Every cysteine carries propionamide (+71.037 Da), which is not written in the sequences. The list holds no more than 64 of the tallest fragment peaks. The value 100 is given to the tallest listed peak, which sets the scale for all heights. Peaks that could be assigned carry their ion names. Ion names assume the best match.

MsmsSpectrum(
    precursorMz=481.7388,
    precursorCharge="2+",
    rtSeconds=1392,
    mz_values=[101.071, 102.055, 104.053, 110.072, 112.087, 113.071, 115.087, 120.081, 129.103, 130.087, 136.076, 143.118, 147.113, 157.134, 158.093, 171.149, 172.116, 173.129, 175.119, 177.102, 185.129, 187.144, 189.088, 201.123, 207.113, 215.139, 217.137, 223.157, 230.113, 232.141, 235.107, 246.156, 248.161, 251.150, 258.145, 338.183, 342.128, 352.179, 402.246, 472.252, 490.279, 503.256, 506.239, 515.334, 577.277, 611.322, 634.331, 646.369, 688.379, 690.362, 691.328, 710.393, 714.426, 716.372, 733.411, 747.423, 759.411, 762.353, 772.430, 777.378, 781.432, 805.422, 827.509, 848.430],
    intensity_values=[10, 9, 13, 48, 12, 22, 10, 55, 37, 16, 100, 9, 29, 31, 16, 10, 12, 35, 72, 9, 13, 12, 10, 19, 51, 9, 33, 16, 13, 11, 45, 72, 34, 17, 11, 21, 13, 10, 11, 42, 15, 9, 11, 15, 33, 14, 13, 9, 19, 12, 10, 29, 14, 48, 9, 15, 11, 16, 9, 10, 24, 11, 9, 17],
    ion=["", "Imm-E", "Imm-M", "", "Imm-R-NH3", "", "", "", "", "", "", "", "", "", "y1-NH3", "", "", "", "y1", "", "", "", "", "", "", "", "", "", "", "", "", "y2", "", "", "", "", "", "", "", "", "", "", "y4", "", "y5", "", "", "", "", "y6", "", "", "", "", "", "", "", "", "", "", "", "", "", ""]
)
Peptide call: GNTLAEMAR (confidence 0.95)
Elemental formula: C38H67N13O14S; Precursor error: -2.1 ppm; Intensity explained: 18%; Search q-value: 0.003; Stretches of unproven order: G1-T3, E6-M7

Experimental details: Enzyme: trypsin. For these measurements the instrument was Q Exactive.